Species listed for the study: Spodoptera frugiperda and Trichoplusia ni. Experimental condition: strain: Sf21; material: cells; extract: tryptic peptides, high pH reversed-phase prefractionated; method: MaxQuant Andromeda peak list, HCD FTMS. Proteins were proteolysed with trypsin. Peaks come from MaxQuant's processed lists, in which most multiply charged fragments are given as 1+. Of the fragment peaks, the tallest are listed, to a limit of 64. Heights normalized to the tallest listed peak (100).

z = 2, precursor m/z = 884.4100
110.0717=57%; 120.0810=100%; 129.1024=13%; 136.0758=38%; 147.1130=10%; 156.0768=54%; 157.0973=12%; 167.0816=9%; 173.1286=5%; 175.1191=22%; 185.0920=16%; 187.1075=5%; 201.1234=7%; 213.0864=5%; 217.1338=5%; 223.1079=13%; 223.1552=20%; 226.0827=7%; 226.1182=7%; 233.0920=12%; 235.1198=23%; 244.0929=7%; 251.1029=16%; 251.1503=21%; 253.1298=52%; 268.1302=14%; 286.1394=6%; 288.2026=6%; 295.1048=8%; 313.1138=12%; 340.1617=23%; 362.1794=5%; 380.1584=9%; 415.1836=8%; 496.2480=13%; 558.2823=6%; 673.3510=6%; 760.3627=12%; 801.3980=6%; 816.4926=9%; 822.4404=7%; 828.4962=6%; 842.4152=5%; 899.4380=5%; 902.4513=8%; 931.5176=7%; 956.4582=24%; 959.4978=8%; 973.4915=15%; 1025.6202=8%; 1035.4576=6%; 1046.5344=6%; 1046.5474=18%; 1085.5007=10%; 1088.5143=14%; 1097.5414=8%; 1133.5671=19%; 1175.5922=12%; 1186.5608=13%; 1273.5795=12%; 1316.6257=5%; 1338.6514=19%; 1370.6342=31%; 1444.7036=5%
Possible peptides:
* YSFPSTEGGFQAGVSPH - 0.90
Modifications: none
Elemental formula: C80H110N20O26
Calculated monoisotopic mass: 1766.7900 Da
Precursor error: +8.7 ppm
Share of listed intensity explained: 62%
Bonds covered: 11 of 16
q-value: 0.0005
Stretches of unproven order: Y1-S2, S5-T6, F10-A12, G13-V14
Peak assignments: y1 156.0768, y2 253.1298, y3 340.1617, y5 496.2480, y8 842.4152, y9 899.4380, y10 956.4582, y11 1085.5007, y13 1273.5795, y14 1370.6342, b2 251.1029, y2-H2O 235.1198, b2-H2O 233.0920, b3-H2O 380.1584, a2 223.1079, internal GV-CO 129.1024, internal GV 157.0973, internal PS-H2O 167.0816, internal PS 185.0920, internal VS 187.1075, internal EGG-H2O 226.0827, internal EGG 244.0929, internal PST-H2O 268.1302, internal PST 286.1394, internal PSTE 415.1836, Imm-H 110.0717, Imm-F 120.0810, Imm-Y 136.0758